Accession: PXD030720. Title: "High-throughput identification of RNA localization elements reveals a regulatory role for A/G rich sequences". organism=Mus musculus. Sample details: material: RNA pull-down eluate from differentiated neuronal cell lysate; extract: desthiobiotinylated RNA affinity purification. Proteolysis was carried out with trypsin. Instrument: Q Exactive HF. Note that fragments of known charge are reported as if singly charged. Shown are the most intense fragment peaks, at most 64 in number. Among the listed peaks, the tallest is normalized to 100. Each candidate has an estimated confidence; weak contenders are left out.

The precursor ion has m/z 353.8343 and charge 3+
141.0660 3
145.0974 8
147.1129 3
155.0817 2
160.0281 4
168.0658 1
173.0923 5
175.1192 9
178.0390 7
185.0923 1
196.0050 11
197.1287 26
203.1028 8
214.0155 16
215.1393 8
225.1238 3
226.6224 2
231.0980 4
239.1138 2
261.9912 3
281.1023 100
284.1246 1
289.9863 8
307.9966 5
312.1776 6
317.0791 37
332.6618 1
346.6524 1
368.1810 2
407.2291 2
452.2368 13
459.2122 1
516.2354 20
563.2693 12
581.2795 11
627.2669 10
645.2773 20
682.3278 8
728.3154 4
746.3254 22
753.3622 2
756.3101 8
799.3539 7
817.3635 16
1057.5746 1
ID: ELATEGM[Oxidation]HR
Probability: 99%
Other contenders: none in contention
Modified residues: oxidation on M7
Explained intensity: 36%
Bond coverage: 7 of 8
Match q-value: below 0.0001
Neutral mass: 1058.481 Da
Stretches of unproven order: E1-L2
Fragment annotation:
175.12 y1
312.18 y2
459.21 y3
516.24 y4
645.28 y5
746.33 y6
817.36 y7
452.24 y4-CH4SO
581.28 y5-CH4SO
627.27 y5-H2O
682.33 y6-CH4SO
728.32 y6-H2O
753.36 y7-CH4SO
799.35 y7-H2O
225.12 b2-H2O
215.14 a2